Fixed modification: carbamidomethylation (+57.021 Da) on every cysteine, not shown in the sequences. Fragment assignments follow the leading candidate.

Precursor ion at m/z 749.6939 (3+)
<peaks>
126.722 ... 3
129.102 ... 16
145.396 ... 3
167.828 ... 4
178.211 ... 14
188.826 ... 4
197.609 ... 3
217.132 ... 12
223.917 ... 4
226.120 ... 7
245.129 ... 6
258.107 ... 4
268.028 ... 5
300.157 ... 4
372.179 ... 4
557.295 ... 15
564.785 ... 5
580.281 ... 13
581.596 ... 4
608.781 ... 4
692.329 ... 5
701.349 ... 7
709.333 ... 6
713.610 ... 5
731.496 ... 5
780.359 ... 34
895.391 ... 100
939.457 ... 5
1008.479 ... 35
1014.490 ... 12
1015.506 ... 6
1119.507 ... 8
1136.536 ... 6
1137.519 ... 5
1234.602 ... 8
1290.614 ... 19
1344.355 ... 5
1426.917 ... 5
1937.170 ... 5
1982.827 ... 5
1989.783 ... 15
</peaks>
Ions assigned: [(580.281, "y4"), (709.333, "y5 +E"), (780.359, "y6 +A"), (895.391, "y7 +D"), (1008.479, "y8 +I"), (1136.536, "y9 +Q"), (1290.614, "y11 +GP"), (245.129, "b2 +PF"), (300.157, "b5++ +KPE"), (1014.490, "b9"), (1119.507, "y9-NH3"), (608.781, "y10-NH3++"), (939.457, "b8-H2O"), (217.132, "a2"), (226.120, "int(PQ)"), (258.107, "int(EQ)")]
Best hit: PFKPETEQGPQIDAEQYNR, probability 99%
Chemical formula: C98H147N27O34
Precursor error: -0.2 ppm
Matched intensity: 64%
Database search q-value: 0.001
From protein: aldehyde dehydrogenase (NAD(+)) (LOC113503573, A0A7E5WMP6)
Organism: Trichoplusia ni
Neutral mass: 2246.060 Da
Peptide ends: one end was not made by the enzyme

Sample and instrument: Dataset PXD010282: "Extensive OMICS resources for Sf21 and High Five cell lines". The study covers Spodoptera frugiperda and Trichoplusia ni. The sample: strain: High Five; material: cells; extract: tryptic peptides, high pH reversed-phase prefractionated; method: MaxQuant Andromeda peak list, HCD FTMS. Protein cleavage by trypsin. Charge deconvolution was applied to those fragments whose charge was readable.